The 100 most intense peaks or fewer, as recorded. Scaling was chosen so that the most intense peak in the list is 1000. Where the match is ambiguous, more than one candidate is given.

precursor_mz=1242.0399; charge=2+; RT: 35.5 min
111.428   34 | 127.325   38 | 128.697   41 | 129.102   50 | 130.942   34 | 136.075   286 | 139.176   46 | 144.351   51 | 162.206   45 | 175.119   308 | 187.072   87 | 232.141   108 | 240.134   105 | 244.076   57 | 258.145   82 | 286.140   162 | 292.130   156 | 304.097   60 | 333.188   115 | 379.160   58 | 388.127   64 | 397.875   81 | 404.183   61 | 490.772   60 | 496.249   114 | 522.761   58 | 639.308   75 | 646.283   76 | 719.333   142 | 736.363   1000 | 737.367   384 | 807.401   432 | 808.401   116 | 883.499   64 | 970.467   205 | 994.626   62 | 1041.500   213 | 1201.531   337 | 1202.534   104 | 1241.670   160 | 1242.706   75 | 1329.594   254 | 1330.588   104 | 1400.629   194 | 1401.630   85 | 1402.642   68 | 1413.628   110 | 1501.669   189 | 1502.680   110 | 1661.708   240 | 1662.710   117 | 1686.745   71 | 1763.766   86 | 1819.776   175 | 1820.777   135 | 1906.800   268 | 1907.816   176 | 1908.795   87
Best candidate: EGVYQSGTC(cam)TAQC(cam)AYAPE(me)YTGR
Match probability: 0.90
Other possibilities: none
Mods: carbamidomethylation on C9, carbamidomethylation on C13 and methylation on E18
Calculated monoisotopic mass: 2482.0529 Da
Mass error: +5.0 ppm
Share of listed intensity explained: 81%
Bond coverage: 18 of 21
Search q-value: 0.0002
Observed mass: 2482.065 Da
Stretches of unproven order: E1-G2, Y4-Q5, G7-T8
Fragment ions:
mz,ion
136.075,immonium Y
175.119,y1
187.072,b2
232.141,y2
258.145,a3
286.140,b3
292.130,internal YQ
333.188,y3
379.160,internal YQS
404.183,internal PE(me)Y
496.249,y4
639.308,y5
646.283,b6-H2O
719.333,y6-NH3
736.363,y6
737.367,y6 M+1
807.401,y7
808.401,y7 M+1
970.467,y8
1041.500,y9
1201.531,y10
1202.534,y10 M+1
1329.594,y11
1330.588,y11 M+1
1400.629,y12
1401.630,y12 M+1
1402.642,y12 M+2
1501.669,y13
1502.680,y13 M+1
1661.708,y14
1662.710,y14 M+1
1819.776,y16
1820.777,y16 M+1
1906.800,y17
1907.816,y17 M+1

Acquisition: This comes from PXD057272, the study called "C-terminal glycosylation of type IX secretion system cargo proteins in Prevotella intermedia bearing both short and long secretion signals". Organism of origin: Prevotella intermedia ATCC 25611 = DSM 20706. Sample details: strain: ATCC 25611; medium: brain-heart infusion and tryptic soy broth with hemin, vitamin K and cysteine; time: 24 h growth. Digested with trypsin. Which instrument? Orbitrap Fusion Lumos.